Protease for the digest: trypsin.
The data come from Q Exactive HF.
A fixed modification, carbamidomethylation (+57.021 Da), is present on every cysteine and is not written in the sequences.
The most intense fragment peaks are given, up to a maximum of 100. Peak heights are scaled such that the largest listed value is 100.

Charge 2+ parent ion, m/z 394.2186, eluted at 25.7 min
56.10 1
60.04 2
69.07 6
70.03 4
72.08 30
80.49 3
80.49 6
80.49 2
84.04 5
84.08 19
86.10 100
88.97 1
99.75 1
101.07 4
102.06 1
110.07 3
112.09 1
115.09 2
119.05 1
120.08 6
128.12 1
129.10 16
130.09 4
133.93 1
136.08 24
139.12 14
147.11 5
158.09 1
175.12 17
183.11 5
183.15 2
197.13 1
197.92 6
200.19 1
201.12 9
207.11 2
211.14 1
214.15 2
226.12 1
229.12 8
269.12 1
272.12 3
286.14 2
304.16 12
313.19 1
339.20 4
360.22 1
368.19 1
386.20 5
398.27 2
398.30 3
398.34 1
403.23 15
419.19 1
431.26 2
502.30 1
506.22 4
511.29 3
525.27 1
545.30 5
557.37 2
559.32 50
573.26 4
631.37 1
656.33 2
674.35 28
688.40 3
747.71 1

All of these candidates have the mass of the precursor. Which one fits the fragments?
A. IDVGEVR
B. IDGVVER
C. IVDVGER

B

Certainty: 99%
Marked peaks:
mz,ion
175.12,y1 +R
304.16,y2 +E
403.23,y3 +V
502.30,y4 +V
559.32,y5 +G
674.35,y6 +D
229.12,b2 +ID
286.14,b3 +G
158.09,y1-NH3
386.20,y3-NH3
656.33,y6-H2O
201.12,a2
272.12,internal-DGV
72.08,V immonium
84.04,E-H2O immonium
86.10,L/I immonium
102.06,E immonium
112.09,R-NH3 immonium
Looks chimeric with: VGSLANVK, 2+, precursor 394.24. Ions: y1 147.11, y3 360.22, y4 431.26, y6 631.37, y7 688.40